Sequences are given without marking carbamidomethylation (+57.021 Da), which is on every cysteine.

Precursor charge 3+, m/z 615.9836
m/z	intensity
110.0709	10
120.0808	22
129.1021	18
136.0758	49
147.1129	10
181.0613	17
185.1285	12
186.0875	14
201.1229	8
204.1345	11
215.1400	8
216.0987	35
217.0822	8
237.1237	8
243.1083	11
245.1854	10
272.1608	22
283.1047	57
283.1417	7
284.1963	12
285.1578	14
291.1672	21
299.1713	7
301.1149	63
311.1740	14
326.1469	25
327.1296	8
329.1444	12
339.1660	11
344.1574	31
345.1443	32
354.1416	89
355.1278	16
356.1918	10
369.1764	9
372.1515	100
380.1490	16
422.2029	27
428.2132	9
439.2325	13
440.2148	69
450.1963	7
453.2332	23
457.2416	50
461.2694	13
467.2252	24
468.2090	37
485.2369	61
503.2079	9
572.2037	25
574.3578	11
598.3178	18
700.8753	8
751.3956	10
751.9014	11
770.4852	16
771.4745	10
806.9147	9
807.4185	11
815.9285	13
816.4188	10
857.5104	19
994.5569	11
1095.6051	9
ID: SQETGFTTHSPVLGISGK
Assignment confidence: 99%
Not ruled out: none
Modified residues: none; Monoisotopic mass: 1844.9268 Da; Error: +1.2 ppm; Intensity explained: 26%; Bond coverage: 13 of 17; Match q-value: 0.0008; From protein: Microsomal triglyceride transfer protein large subunit (mttp, A0A0R4IVV0); Measured neutral mass: 1844.929 Da
Peak labels: 110.07 -> immonium H, 120.08 -> immonium F, 129.10 -> y1-18, 147.11 -> y1, 204.13 -> y2, 216.10 -> b2, 284.20 -> int. LGI, 291.17 -> y3, 326.15 -> int. THS, 327.13 -> b3-18, 345.14 -> b3, 461.27 -> y5, 503.21 -> b5, 574.36 -> y6, 700.88 -> y14^2, 751.40 -> y15^2, 751.90 -> y15^2 13C, 770.49 -> y8, 806.91 -> y16-18^2, 807.42 -> y16-17^2, 815.93 -> y16^2, 857.51 -> y9, 994.56 -> y10, 1095.61 -> y11

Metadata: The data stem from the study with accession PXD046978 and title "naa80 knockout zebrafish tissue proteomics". Species sampled: Danio rerio. Conditions of this sample: material: gut; genotype: wild type. The peptides come from proteins digested with trypsin. Setup: Orbitrap Exploris 480, HCD.